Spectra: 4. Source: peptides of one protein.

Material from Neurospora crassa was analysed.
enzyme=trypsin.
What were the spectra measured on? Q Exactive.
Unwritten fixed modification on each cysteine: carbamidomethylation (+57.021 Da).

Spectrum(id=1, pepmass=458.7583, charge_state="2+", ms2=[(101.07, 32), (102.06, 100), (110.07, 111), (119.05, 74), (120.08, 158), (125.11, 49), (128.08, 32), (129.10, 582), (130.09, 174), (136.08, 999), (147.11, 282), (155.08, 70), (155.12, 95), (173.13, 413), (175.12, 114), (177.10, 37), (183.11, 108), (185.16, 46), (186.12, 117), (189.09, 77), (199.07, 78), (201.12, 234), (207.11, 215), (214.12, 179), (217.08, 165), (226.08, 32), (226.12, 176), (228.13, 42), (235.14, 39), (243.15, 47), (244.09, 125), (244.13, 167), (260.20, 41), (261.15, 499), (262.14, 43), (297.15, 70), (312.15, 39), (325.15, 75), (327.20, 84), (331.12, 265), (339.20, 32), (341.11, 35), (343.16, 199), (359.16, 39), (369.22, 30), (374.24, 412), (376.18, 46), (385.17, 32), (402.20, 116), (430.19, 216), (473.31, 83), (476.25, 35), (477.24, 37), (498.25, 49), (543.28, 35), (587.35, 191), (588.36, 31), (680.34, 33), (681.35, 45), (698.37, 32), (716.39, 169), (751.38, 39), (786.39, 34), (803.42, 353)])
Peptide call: LSENVLNK (prob. 99%)
Annotation: y1 (147.11) | y2 (261.15) | y3 (374.24) | y4 (473.31) | y5 (587.35) | y6 (716.39) | y7 (803.42) | b2 (201.12) | b5 (543.28) | y1-H2O (129.10) | y1-NH3 (130.09) | y2-H2O (243.15) | y2-NH3 (244.13) | y7-NH3 (786.39) | b2-H2O (183.11) | b3-H2O (312.15) | a2 (173.13) | ENV-H2O internal (325.15) | NVL internal (327.20) | SEN internal (331.12) | ENV internal (343.16) | SENV internal (430.19) | imm(E) (102.06)

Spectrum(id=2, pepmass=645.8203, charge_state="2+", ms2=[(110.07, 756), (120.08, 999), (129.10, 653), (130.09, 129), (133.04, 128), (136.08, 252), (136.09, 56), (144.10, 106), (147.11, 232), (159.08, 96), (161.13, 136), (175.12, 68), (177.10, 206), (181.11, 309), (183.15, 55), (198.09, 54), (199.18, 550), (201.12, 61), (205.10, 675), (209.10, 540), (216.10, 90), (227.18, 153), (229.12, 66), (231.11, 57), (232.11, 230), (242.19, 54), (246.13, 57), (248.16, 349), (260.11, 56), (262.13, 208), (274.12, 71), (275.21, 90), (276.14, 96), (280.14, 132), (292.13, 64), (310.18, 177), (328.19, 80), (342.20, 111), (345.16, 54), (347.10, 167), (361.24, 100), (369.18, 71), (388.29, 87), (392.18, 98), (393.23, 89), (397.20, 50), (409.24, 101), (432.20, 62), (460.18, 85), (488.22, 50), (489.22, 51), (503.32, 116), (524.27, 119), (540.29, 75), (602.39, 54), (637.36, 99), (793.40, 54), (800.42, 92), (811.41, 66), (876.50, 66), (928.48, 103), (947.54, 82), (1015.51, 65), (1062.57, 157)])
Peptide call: FGASGAYLDVYK (prob. 99%)
Annotation: y1 (147.11) | y2 (310.18) | y3 (409.24) | y4 (524.27) | y5 (637.36) | y6 (800.42) | y8 (928.48) | y9 (1015.51) | b2 (205.10) | b3 (276.14) | y1-H2O (129.10) | y1-NH3 (130.09) | b4-H2O (345.16) | a2 (177.10) | GAS-H2O internal (198.09) | GAS internal (216.10) | GAY internal (292.13) | LDV internal (328.19) | YLD internal (392.18) | imm(F) (120.08) | imm(Y) (136.08)

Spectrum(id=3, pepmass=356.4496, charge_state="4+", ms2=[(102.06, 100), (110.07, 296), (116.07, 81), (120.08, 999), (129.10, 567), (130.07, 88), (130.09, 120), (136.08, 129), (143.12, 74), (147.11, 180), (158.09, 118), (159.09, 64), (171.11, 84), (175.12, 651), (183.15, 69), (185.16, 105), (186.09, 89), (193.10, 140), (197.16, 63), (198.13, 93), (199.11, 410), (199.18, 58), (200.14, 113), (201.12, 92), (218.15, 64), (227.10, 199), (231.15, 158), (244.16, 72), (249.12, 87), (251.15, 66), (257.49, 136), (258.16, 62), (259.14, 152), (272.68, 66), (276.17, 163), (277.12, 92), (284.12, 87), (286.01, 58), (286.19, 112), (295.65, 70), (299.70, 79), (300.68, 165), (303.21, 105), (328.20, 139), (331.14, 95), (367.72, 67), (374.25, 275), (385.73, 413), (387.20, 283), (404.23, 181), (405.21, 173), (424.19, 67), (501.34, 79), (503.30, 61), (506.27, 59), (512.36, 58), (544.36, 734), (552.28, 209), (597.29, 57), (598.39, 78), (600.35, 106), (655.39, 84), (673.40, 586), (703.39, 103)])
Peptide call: KFEFTPEGIAKR (prob. 99%)
Annotation: y1 (175.12) | y2 (303.21) | y3 (374.25) | y5 (544.36) | y5++ (272.68) | y6 (673.40) | y7++ (385.73) | y7+++ (257.49) | b2 (276.17) | b3 (405.21) | b4 (552.28) | y1-NH3 (158.09) | y2-NH3 (286.19) | y6-H2O (655.39) | y6-H2O++ (328.20) | b2-H2O (258.16) | b2-NH3 (259.14) | b3-H2O (387.20) | GI-CO internal (143.12) | GI internal (171.11) | TP internal (199.11) | AK internal (200.14) | PE internal (227.10) | FT internal (249.12) | FE internal (277.12) | PEG internal (284.12) | FEF internal (424.19) | imm(E) (102.06) | imm(F) (120.08)

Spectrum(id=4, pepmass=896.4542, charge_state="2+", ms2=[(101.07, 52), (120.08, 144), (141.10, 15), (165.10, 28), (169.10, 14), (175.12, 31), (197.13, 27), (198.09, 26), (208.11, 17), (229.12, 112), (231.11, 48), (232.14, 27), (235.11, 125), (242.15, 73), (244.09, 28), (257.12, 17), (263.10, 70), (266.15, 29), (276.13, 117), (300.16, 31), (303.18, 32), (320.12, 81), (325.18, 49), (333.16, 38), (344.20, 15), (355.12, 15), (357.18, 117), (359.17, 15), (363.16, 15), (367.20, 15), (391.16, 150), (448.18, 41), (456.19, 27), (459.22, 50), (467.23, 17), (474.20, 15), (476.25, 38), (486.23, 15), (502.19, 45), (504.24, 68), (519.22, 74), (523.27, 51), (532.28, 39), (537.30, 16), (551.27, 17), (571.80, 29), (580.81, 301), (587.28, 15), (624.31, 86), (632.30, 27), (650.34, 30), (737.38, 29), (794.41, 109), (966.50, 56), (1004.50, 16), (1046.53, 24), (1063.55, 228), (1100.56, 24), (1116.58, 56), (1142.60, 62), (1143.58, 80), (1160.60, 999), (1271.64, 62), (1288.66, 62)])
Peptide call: GAIDFQPPATGLGTYAGR (prob. 99%)
Annotation: y1 (175.12) | y2 (232.14) | y3 (303.18) | y6 (624.31) | y7 (737.38) | y8 (794.41) | y10 (966.50) | y11 (1063.55) | y11++ (532.28) | y12 (1160.60) | y12++ (580.81) | y13 (1288.66) | b3 (242.15) | b4 (357.18) | b5 (504.24) | b6 (632.30) | y11-NH3 (1046.53) | y11-H2O++ (523.27) | y12-H2O (1142.60) | y12-NH3 (1143.58) | y12-H2O++ (571.80) | y13-NH3 (1271.64) | b5-H2O (486.23) | a2 (101.07) | a5 (476.25) | PA-CO internal (141.10) | PA internal (169.10) | ID internal (229.12) | YA internal (235.11) | DF internal (263.10) | PPA internal (266.15) | FQ internal (276.13) | AID internal (300.16) | PPAT internal (367.20) | DFQ internal (391.16) | PPATGL internal (537.30) | imm(F) (120.08)

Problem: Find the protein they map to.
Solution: Transketolase (NCU01328, F5HDV2).

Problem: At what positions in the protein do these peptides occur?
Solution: LSENVLNK (362-369), GAIDFQPPATGLGTYAGR (394-411), FGASGAYLDVYK (637-648), KFEFTPEGIAKR (649-660).

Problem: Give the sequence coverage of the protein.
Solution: 50 out of 686 residues (7%).